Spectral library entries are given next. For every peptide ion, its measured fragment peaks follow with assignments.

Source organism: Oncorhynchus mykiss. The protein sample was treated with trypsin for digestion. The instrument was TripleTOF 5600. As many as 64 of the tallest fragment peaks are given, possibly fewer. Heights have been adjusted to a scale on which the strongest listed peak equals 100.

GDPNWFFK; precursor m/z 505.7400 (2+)
(212.102 9) <PN internal>
(267.153 1)
(273.139 2)
(276.174 1)
(284.108 1)
(294.180 7) <y2>
(301.130 3) <NW internal>
(306.157 2) <WF-CO internal>
(334.156 1) <WF internal>
(370.186 2)
(381.156 1)
(398.182 10) <PNW internal>
(441.249 7) <y3>
(448.197 5) <NWF internal>
(497.224 1) <p-NH3²⁺>
(500.229 2)
(517.253 4)
(528.222 2)
(545.246 4) <PNWF internal>
(570.233 1) <b5>
(627.327 17) <y4>
(664.323 1)
(675.295 1)
(692.319 3) <PNWFF internal>
(724.344 4) <y5-NH3>
(741.366 27) <y5>
(742.379 4)
(752.339 1)
(821.390 1)
(821.397 4) <y6-NH3>
(838.422 100) <y6>
(864.383 1)
Match confidence: firm, 99%

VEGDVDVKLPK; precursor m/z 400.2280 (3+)
(215.101 8)
(221.125 4)
(226.156 10) <y2-H2O>
(227.177 4)
(228.173 4) <VK internal>
(229.119 48) <b2>
(240.141 4)
(244.169 64) <y2>
(258.148 6) <a3>
(284.090 8)
(292.712 34) <y5²⁺>
(302.109 10)
(307.690 7)
(350.229 12) <y6²⁺>
(355.162 22)
(357.252 12) <y3>
(387.154 10) <GDVD internal>
(394.222 12) <p-H2O³⁺>
(456.278 18)
(485.344 19) <y4>
(535.270 10)
(536.308 18)
(541.297 56) <y10-H2O²⁺>
(541.345 15)
(543.782 32)
(558.297 20)
(573.343 8)
(584.406 28) <y5>
(586.401 8)
(615.260 26) <b6>
(626.420 10)
(637.362 24)
(654.416 12)
(699.439 66) <y6>
(727.412 17)
(729.368 6)
(772.410 6)
(798.505 16) <y7>
(820.401 6)
(820.466 6)
(838.413 10)
(856.427 12)
(871.470 4)
(878.478 4)
(899.438 6)
(935.478 6)
(970.530 4)
(970.565 100) <y9>
(972.509 4)
(1099.604 67) <y10>
(1105.443 2)
Match confidence: firm, 99%

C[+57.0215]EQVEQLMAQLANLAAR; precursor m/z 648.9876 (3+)
(200.145 3)
(203.090 2)
(206.108 2)
(211.145 2)
(213.096 6)
(214.159 2)
(215.161 3)
(217.090 2)
(217.135 5)
(228.134 5) <QV internal>
(229.130 8) <y2-NH3>
(240.101 9)
(246.158 7) <y2>
(259.092 6)
(290.085 13) <b2>
(299.171 8) <LAN internal>
(313.190 6) <AQL internal>
(317.194 12) <y3>
(371.194 6) <EQL internal>
(413.253 8) <y4-NH3>
(418.137 29) <b3>
(430.274 7) <y4>
(444.199 15)
(468.205 6)
(499.184 6)
(509.708 7)
(517.201 16) <b4>
(518.219 8)
(544.320 32) <y5>
(545.243 8)
(598.325 12) <y6-NH3>
(615.355 100) <y6>
(646.245 23) <b5>
(663.266 7)
(665.805 7)
(685.459 6)
(697.397 11)
(728.443 60) <y7>
(729.428 18)
(756.291 9) <b6-H2O>
(774.303 71) <b6>
(780.360 6)
(839.470 8) <y8-NH3>
(856.506 48) <y8>
(857.493 18)
(869.391 14) <b7-H2O>
(887.394 58) <b7>
(897.484 13)
(910.506 10) <y9-NH3>
(927.540 61) <y9>
(984.567 3)
(1018.377 4)
(1018.440 12) <b8>
(1058.573 26) <y10>
(1071.571 3)
(1072.550 3)
(1089.487 7) <b9>
(1090.515 7)
(1109.643 2)
(1120.597 2)
(1121.565 2)
(1124.579 2)
(1217.528 6) <b10>
(1323.651 2)
Match confidence: good, 90%

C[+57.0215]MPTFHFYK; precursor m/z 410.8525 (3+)
(201.047 2)
(201.075 4)
(216.082 96)
(221.131 4)
(223.145 2)
(247.056 15)
(257.137 2)
(264.085 43) <a2>
(275.056 3)
(285.138 14)
(288.205 4)
(292.081 17) <b2>
(310.177 10) <y2>
(313.828 5) <y7³⁺>
(328.168 5)
(386.178 8)
(405.184 1) <p-NH3³⁺>
(414.192 4)
(421.713 5) <y6²⁺>
(430.188 4)
(432.204 7) <FHF internal>
(455.244 5)
(457.248 24) <y3>
(483.231 9)
(533.239 6)
(535.761 6) <y8²⁺>
(536.253 3)
(543.233 2)
(593.373 2)
(594.309 16) <y4>
(602.314 3)
(612.299 3)
(620.237 2)
(630.307 14) <PTFHF internal>
(631.336 2)
(696.328 3)
(741.372 27) <y5>
(742.393 5)
(765.388 4)
(766.369 4)
(793.367 4) <PTFHFY internal>
(794.375 6)
(811.384 6)
(824.397 2) <y6-H2O>
(834.420 2)
(842.428 39) <y6>
(852.378 3)
(852.438 3)
(853.410 6)
(921.462 5) <y7-H2O>
(924.390 2)
(939.469 7) <y7>
(939.476 97)
(1212.533 12)
(1230.552 100) <p>
Match confidence: firm, 99%

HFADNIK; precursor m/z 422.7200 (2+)
(212.065 2)
(212.119 10)
(219.118 6)
(226.083 2)
(229.114 3)
(230.080 3)
(240.108 3)
(257.138 43) <a2>
(260.194 9) <y2>
(285.134 50) <b2>
(301.116 12)
(331.207 7)
(334.137 6) <FAD internal>
(337.125 4)
(338.160 12) <b3-H2O>
(356.169 4) <b3>
(357.209 5) <y3-NH3>
(374.236 10) <y3>
(386.205 5)
(405.202 5)
(414.214 7)
(448.177 14) <FADN internal>
(453.181 4) <b4-H2O>
(471.197 33) <b4>
(489.270 10) <y4>
(516.239 11)
(533.263 4)
(540.214 8)
(557.248 11)
(560.300 52) <y5>
(561.273 13)
(567.234 8) <b5-H2O>
(568.206 4) <b5-NH3>
(585.237 100) <b5>
(632.316 8)
(646.340 15)
(653.299 6)
(670.324 17) <a6>
(672.334 3)
(681.324 4)
(689.361 5) <y6-H2O>
(698.330 32) <b6>
(707.367 94) <y6>
(714.334 4)
(716.326 3)
(717.360 2)
(723.422 1)
(727.399 2)
(731.421 2)
(743.458 1)
(745.405 10)
(924.351 1)
Match confidence: firm, 99%

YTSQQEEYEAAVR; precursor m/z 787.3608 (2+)
(201.116 6)
(216.101 18)
(217.117 6)
(237.126 12) <a2>
(240.138 12)
(243.095 39)
(244.165 18)
(255.142 6)
(265.113 15)
(268.132 9)
(286.152 9)
(297.191 9)
(311.180 14)
(314.170 21)
(315.199 12)
(342.164 62)
(369.161 18)
(382.209 12)
(413.209 27)
(416.258 12) <y4>
(439.269 9)
(496.788 21)
(498.189 9)
(519.214 9)
(528.271 6) <y5-NH3>
(533.176 9)
(545.291 18)
(550.288 9)
(563.317 9)
(611.379 27)
(616.351 9)
(662.311 9)
(708.372 27) <y6>
(753.457 15)
(824.511 18)
(837.407 27) <y7>
(917.473 6)
(917.533 9)
(966.447 33) <y8>
(992.584 54)
(993.536 9)
(1058.510 9)
(1076.537 6)
(1094.514 42) <y9>
(1160.676 100)
(1185.426 6)
(1193.541 6)
(1205.535 21) <y10-NH3>
(1222.531 3)
(1222.594 9)
(1231.723 12)
(1245.634 6)
(1278.748 6)
(1309.599 36) <y11>
(1311.478 6)
(1410.642 9) <y12>
(1420.684 3)
Match confidence: firm, 99%